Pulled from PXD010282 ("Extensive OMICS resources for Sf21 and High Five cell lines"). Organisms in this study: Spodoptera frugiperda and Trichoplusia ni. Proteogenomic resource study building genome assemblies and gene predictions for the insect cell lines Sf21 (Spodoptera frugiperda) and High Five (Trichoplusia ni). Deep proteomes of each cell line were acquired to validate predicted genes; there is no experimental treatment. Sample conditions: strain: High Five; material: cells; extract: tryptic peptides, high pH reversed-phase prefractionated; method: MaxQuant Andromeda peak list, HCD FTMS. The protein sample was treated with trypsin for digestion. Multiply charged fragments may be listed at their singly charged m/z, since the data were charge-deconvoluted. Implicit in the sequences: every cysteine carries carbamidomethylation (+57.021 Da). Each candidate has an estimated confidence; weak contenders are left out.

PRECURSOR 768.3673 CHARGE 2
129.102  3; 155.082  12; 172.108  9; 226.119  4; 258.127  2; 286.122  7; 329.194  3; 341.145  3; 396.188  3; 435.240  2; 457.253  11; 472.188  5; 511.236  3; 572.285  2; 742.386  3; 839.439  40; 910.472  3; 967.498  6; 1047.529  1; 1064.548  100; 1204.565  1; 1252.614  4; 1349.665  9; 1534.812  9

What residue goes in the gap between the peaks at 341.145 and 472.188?
The gap amounts to 131.043; the matching residue is methionine (M) at residue mass 131.040.

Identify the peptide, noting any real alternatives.
GEPGMPGAPGLDGAPGR (confidence 0.99)

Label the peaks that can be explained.
329.194: y(3)
457.253: y(5)
572.285: y(6)
742.386: y(8)
839.439: y(9)
910.472: y(10)
967.498: y(11)
1064.548: y(12)
1252.614: y(14)
1349.665: y(15)
341.145: b(4)
472.188: b(5)
1047.529: y(12)-NH3
155.082: int PG
226.119: int PGA
286.122: int PGM
511.236: int PGMPGA

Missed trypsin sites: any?
No.

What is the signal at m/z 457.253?
The ion y(5) accounts for m/z 457.253: the last 5 residues (GAPGR), charge 1+.

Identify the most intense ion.
For m/z 1064.548, the assignment is y(12): the last 12 residues (PGAPGLDGAPGR), charge 1+.